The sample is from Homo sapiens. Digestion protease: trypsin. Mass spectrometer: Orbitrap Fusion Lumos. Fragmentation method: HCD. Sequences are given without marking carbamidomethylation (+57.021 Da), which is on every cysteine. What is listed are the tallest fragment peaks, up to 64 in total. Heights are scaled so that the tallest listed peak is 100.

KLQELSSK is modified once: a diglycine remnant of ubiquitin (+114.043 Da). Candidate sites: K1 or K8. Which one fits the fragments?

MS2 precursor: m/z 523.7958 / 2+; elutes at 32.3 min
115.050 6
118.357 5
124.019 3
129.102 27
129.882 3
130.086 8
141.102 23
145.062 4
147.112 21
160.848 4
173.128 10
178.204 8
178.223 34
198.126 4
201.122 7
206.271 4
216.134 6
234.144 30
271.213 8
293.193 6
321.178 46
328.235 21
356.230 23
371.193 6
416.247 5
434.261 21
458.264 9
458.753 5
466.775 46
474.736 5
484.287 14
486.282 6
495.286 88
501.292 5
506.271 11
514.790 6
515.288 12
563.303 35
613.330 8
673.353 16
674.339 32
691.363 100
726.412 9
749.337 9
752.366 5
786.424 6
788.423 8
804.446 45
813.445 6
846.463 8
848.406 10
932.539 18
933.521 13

K1 carries the modification: K[GG]LQELSSK. Fits K1, not K8: y3 at 321.178, y6 at 691.363 and y7 at 804.446.

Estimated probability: 0.99
Fragment assignments:
y1-H2O 129.102
y1-NH3 130.086
y1 147.112
LS-CO internal 173.128
LS internal 201.122
y2-H2O 216.134
y2 234.144
y3 321.178
a2 328.235
b2 356.230
LQE internal 371.193
y4-H2O 416.247
y4 434.261
b3 484.287
precursor-H2O^2 514.790
y5 563.303
b4 613.330
y6-H2O 673.353
y6-NH3 674.339
y6 691.363
b5 726.412
y7 804.446
b6 813.445